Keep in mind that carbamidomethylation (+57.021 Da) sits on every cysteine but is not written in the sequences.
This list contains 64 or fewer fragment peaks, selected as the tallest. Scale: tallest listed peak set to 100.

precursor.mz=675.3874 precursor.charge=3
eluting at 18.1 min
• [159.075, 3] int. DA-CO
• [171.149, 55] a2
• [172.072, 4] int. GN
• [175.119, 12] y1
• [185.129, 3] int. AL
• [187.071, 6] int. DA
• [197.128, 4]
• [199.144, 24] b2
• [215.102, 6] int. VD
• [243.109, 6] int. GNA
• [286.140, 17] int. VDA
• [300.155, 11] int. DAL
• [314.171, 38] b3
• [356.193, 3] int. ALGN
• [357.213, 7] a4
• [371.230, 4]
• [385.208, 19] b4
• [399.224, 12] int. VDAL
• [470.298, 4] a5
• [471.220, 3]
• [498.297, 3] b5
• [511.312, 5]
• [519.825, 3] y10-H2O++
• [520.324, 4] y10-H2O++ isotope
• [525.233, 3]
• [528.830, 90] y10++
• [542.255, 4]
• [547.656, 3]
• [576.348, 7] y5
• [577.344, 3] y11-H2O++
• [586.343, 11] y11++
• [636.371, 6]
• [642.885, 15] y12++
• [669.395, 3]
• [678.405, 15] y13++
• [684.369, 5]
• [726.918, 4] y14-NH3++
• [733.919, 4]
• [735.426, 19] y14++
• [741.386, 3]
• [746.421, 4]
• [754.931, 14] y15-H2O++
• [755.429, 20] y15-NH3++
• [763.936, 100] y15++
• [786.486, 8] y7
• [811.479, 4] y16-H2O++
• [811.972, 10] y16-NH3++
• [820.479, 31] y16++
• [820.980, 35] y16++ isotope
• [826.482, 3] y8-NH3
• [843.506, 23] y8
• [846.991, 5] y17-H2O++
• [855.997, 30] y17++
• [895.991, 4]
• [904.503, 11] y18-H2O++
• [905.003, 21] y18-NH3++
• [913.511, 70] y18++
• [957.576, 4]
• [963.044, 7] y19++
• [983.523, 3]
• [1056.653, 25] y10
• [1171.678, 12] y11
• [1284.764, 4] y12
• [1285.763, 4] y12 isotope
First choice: VVDALGNAIDGK[Dimethyl]GPIGSK[Dimethyl]TR (highly likely, 90%)
Molecular formula: C88H154N26O28 | Calculated monoisotopic mass: 2023.1426 Da | Mass error: -1.1 ppm | Bonds covered: 14 of 19 | Source protein: ATP synthase F(1) complex subunit alpha, mitochondrial (Atp5f1a, Q03265) | Location: 150-169 | Taxon: Mus musculus | Order not fixed by the main ion series: G11-K12, P14-I15, G16-T19

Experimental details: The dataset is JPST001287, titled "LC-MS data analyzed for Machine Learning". The sample was taken from Mus musculus. Conditions of this sample: strain: C57BL/6; material: liver; health: healthy adult male; extract: tryptic and Lys-C peptides; mix: light and heavy dimethyl-labelled liver digest 1:1. Proteins were cut into peptides with trypsin. Acquisition instrument: Q Exactive.